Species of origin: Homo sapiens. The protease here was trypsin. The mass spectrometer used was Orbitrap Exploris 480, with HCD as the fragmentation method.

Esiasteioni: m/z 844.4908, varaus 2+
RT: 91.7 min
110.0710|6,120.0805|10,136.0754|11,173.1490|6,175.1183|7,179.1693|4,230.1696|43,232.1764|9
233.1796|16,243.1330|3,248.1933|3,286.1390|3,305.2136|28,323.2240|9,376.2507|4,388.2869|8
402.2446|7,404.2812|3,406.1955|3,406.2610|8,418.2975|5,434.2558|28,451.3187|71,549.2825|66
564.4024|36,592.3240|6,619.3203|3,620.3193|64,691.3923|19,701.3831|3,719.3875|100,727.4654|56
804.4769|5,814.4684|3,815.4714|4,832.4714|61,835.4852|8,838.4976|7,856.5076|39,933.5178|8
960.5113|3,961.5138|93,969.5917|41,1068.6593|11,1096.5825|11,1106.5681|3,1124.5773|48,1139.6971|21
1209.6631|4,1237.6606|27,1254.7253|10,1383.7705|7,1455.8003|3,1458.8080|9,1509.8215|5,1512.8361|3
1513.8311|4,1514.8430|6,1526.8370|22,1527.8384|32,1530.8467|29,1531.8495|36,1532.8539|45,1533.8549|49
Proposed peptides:
1) (+304.21)-EDAVLEYLK(+304.21), 0.99
Precursor error: -1.1 ppm | Bonds covered: 8 of 8 | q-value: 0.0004 | Source protein: Moesin (MSN, P26038) | Taxon: Homo sapiens | Precursor neutral mass: 1686.967 Da | Order not fixed by the main ion series: none
Fragment assignments: 451.3187 y1+ +K(+304.21), 564.4024 y2+ +L, 727.4654 y3+ +Y, 856.5076 y4+ +E, 969.5917 y5+ +L, 1068.6593 y6+ +V, 1139.6971 y7+ +A, 1254.7253 y8+ +D, 434.2558 b1+ +(+304.21)-E, 549.2825 b2+ +D, 620.3193 b3+ +A, 719.3875 b4+ +V, 832.4714 b5+ +L, 961.5138 b6+ +E, 1124.5773 b7+ +Y, 1237.6606 b8+ +L, 838.4976 y4-H2O+, 701.3831 b4-H2O+, 814.4684 b5-H2O+, 1106.5681 b7-H2O+, 406.2610 a1+, 592.3240 a3+, 691.3923 a4+, 804.4769 a5+, 933.5178 a6+, 1096.5825 a7+, 1209.6631 a8+, 835.4852 parent-H2O++, 243.1330 internal-LE, 286.1390 internal-DAV, 406.1955 internal-LEY, 136.0754 Imm-Y, 305.2136 intact tag